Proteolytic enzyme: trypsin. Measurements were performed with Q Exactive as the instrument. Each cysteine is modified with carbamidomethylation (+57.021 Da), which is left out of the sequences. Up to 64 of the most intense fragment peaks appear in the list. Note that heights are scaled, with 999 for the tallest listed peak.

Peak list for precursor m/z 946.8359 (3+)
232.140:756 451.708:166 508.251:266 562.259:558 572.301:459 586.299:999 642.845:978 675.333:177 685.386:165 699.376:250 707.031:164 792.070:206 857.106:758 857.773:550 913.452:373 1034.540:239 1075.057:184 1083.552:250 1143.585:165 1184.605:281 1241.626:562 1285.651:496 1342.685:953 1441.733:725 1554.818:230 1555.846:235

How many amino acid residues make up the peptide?
Length: 29 residues.

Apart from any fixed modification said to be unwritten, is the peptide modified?
Negative.

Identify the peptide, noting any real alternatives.
* VGLPVSHADSAHLIVTGTGLTHLGSADGR	0.99

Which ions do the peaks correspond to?
b(12)^2 = 586.30 | b(13)^2 = 642.85 | y(14) = 1342.69 | y(26)^3 = 857.11 | y(2) = 232.14 | y(15) = 1441.73 | y(13) = 1241.63 | y(6) = 562.26 | y(9) = 913.45 | y(12) = 1184.61 | b(14)^2 = 699.38 | y(11) = 1083.55 | b(11) = 1034.54 | y(16) = 1554.82 | y(22)^2 = 1075.06 | y(7) = 675.33 | y(23)^2 = 1143.59